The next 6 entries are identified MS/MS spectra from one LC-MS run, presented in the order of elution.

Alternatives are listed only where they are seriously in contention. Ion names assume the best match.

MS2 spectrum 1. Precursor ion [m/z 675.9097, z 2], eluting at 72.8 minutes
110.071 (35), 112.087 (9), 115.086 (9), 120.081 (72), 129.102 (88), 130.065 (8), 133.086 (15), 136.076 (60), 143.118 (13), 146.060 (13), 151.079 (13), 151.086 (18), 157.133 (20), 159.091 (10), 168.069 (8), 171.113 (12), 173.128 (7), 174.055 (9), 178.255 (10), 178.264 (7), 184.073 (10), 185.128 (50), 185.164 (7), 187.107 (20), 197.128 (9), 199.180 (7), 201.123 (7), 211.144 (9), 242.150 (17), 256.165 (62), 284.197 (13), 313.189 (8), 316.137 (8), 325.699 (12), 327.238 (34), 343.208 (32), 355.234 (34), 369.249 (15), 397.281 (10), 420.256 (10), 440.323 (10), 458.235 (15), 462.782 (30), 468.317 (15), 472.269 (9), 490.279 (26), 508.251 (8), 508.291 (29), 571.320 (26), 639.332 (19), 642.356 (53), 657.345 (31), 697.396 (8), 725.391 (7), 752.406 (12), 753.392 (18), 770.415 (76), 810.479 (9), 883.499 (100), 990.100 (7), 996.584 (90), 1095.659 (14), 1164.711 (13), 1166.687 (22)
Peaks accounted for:
  112.087 Imm-R-NH3
  143.118 internal AV-CO
  157.133 a2
  171.113 internal AV
  185.128 b2
  187.107 y2
  242.150 internal LQ
  256.165 b3
  284.197 internal AVL
  313.189 internal LQA
  327.238 a4
  343.208 y3
  355.234 b4
  397.281 internal AVLL
  440.323 a5
  458.235 y4
  468.317 b5
  490.279 y9-NH3++
  571.320 y5
  642.356 y6
  752.406 y7-H2O
  753.392 y7-NH3
  770.415 y7
  883.499 y8
  996.584 y9
  1095.659 y10
  1164.711 b11
  1166.687 y11
Leading candidate: LAAVLLQALDRPA
Chance of being right: 0.99

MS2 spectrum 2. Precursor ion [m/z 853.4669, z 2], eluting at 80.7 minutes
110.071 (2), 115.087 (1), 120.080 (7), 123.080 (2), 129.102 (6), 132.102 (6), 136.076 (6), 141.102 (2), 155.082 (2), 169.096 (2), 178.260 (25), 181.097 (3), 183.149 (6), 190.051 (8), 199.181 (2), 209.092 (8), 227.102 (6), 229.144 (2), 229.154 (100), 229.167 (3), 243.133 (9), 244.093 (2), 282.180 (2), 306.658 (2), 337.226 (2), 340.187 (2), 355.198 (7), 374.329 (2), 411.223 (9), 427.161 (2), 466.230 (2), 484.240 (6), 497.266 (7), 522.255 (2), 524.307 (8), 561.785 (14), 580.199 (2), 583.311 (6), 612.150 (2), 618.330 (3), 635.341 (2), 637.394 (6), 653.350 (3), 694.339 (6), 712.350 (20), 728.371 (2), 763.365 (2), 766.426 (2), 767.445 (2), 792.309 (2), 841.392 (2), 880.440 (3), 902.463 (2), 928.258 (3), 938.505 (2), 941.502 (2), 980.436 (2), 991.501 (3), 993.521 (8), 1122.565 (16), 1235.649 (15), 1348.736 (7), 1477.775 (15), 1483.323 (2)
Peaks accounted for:
  132.102 y1
  141.102 internal PA-CO
  169.096 internal PA
  209.092 b2-H2O
  227.102 b2
  229.154 y2
  243.133 internal LE
  282.180 internal PAL
  340.187 y3-H2O
  355.198 b3
  411.223 internal EPAL
  466.230 b4-H2O
  484.240 b4
  497.266 b9++
  524.307 internal PALEL
  561.785 b10++
  583.311 b5
  618.330 b11++
  637.394 internal PALELL
  694.339 b6-H2O
  712.350 b6
  880.440 b8
  993.521 b9
  1122.565 b10
  1235.649 b11
  1348.736 b12
  1477.775 b13
Leading candidate: PEKEVEPALELLEPI
Chance of being right: 0.99

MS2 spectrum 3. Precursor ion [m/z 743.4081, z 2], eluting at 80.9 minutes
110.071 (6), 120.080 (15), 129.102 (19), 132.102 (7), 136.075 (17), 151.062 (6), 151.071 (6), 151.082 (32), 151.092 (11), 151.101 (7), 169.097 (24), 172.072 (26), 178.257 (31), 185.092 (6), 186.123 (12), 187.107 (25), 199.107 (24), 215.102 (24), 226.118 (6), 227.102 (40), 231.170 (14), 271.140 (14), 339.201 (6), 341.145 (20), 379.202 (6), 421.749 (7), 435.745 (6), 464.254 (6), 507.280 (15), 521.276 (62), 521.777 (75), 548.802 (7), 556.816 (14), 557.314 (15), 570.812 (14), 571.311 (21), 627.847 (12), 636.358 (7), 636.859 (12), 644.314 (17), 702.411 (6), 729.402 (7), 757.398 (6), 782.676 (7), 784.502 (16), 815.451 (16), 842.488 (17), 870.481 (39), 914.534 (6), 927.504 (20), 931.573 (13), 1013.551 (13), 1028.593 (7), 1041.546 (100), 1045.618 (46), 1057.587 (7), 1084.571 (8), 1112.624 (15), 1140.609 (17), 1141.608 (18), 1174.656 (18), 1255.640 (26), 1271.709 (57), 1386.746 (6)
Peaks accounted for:
  120.080 Imm-F
  132.102 y1
  187.107 a2
  215.102 b2
  231.170 y2
  271.140 internal GNV
  341.145 internal PEN
  627.847 y11-NH3++
  636.358 y11++
  644.314 internal PENFR
  757.398 internal PENFRL
  784.502 y7
  931.573 y8
  1028.593 y9-NH3
  1045.618 y9
  1084.571 b9
  1141.608 b10
  1174.656 y10
  1255.640 b11
  1271.709 y11
  1386.746 y12
Leading candidate: VDPENFRLLGNVL
Chance of being right: 0.99

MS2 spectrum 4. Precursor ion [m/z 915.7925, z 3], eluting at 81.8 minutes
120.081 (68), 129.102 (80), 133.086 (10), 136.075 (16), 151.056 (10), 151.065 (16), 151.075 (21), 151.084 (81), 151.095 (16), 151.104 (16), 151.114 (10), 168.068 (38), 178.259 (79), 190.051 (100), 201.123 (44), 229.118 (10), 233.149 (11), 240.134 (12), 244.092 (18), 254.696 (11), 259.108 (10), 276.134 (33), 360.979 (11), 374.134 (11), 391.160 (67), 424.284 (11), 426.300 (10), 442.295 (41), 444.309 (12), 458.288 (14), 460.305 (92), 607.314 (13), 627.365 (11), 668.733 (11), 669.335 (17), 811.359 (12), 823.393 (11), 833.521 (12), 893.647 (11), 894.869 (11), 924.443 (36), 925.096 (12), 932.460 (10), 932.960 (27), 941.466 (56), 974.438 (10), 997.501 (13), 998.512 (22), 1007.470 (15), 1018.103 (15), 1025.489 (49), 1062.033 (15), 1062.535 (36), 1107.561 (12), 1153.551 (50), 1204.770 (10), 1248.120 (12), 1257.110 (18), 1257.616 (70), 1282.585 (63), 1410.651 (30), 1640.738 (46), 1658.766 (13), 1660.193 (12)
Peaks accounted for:
  120.081 Imm-F
  233.149 y2
  391.160 internal FQD
  811.359 b7
  924.443 b8
  932.460 b16-H2O++
  941.466 b16++
  997.501 a9
  1007.470 b9-H2O
  1025.489 b9
  1062.033 b18++
  1062.535 b18++ isotope
  1153.551 b10
  1257.110 b21++
  1282.585 b11
  1410.651 b12
  1640.738 b14
Leading candidate: [Acetyl]-AAPEERDLTQEQTEKLLQFQDLT
Chance of being right: 0.90

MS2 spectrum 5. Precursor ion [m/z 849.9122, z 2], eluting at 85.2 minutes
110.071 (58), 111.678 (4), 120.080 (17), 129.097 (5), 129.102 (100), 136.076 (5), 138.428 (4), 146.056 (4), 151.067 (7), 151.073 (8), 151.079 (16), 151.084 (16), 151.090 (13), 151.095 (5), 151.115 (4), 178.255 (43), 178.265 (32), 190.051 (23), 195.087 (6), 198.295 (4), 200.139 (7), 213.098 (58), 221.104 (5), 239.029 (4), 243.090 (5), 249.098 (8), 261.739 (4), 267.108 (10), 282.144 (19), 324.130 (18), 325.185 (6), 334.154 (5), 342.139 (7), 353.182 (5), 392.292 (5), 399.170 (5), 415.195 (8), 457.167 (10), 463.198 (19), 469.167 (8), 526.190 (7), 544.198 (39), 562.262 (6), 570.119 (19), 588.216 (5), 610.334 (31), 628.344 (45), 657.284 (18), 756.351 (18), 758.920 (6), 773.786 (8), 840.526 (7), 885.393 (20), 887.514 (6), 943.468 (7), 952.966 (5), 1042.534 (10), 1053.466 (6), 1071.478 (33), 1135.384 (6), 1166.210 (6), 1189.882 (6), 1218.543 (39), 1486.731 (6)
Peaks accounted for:
  110.071 Imm-H
  120.080 Imm-F
  195.087 y2-H2O
  200.139 internal AK
  213.098 y2
  249.098 internal EH-H2O
  267.108 internal EH
  282.144 b3
  324.130 y3-H2O
  325.185 a4
  334.154 internal FW
  342.139 y3
  353.182 b4
  415.195 internal WEV
  457.167 y4
  463.198 internal FWE
  469.167 internal SDEH
  526.190 y5-H2O
  544.198 y5
  562.262 internal FWEV
  610.334 b6-H2O
  628.344 b6
  657.284 y6
  756.351 y7
  885.393 y8
  943.468 b8
  1042.534 b9
  1053.466 y9-H2O
  1071.478 y9
  1218.543 y10
  1486.731 b13
Leading candidate: [Gln->pyro-Glu]-QIGAKFWEVISDEHG
Chance of being right: 0.99

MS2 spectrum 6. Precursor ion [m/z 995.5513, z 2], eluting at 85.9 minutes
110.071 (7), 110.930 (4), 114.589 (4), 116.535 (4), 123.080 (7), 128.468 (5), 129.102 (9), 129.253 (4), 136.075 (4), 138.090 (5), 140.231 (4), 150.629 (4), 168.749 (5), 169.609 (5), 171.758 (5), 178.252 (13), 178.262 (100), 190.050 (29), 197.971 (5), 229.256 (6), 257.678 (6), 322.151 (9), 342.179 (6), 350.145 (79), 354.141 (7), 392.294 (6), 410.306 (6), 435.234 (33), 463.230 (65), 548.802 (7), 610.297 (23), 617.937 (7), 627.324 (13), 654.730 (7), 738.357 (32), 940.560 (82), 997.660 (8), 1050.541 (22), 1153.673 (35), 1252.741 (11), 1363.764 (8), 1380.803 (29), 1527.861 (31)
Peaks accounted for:
  110.071 Imm-H
  136.075 Imm-Y
  322.151 a3
  342.179 internal QVN
  350.145 b3
  435.234 a4
  463.230 b4
  610.297 b5
  738.357 b6
  940.560 y8
  1050.541 b9
  1153.673 y10
  1252.741 y11
  1363.764 y12-NH3
  1380.803 y12
  1527.861 y13
Leading candidate: [Gln->pyro-Glu]-QTHIFQVNVPPVIRVYP
Chance of being right: 0.90

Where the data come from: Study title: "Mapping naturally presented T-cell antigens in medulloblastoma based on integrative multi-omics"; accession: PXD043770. Sample: Homo sapiens. Sample details: material: brain tumor tissue; clinical group: medulloblastoma; extract: HLA class II immunoprecipitation (Tü39 and L243). The workflow contained no protease digestion step. Mass spectrometer Orbitrap Fusion Lumos, fragmentation HCD.